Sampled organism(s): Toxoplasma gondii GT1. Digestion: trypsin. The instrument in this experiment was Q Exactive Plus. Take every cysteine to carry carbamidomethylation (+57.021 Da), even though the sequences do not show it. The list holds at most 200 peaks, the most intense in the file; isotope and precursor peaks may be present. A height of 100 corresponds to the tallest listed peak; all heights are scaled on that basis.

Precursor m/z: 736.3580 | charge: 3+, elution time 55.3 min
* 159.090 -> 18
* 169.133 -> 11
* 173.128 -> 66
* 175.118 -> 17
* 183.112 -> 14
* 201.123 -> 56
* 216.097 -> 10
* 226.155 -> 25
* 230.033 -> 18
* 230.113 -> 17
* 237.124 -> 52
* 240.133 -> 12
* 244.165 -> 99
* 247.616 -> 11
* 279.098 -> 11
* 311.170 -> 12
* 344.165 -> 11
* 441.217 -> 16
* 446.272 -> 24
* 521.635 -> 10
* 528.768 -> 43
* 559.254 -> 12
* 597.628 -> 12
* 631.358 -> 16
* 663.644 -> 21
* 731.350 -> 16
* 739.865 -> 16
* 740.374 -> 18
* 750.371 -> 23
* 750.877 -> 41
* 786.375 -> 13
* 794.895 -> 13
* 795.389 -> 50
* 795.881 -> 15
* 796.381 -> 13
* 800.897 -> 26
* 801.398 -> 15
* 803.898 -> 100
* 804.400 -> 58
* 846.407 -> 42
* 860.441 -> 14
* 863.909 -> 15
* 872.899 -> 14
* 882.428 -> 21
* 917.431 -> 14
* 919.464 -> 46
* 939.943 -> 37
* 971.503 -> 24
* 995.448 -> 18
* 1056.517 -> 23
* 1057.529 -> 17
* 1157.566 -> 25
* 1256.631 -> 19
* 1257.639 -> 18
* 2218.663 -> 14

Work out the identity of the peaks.
- 159.090: W immonium
- 173.128: a2
- 183.112: b2-H2O
- 201.123: b2
- 226.155: y2-H2O
- 230.113: int. TQ
- 244.165: y2
- 279.098: int. DY
- 311.170: b3-H2O
- 528.768: y8²⁺
- 750.371: y12²⁺
- 750.877: y12²⁺ isotope
- 800.897: y13²⁺
- 801.398: y13²⁺ isotope
- 882.428: y14²⁺
- 919.464: y7
- 939.943: y15²⁺
- 995.448: y16-NH3²⁺
- 1056.517: y8
- 1057.529: y8 isotope
- 1157.566: y9
- 1256.631: y10
- 1257.639: y10 isotope

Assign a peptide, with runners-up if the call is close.
VTQDYTGWVTHIDFWNPK
Confidence: confident, 99%
Also possible: n/a

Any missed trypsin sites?
None.

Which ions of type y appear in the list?
y2, y7, y8, y9, y10, y12, y13, y14 and y15.

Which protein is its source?
P-type sodium-transporting ATPase4 (TGGT1_278660, S7UZZ0), residues 1125 to 1142.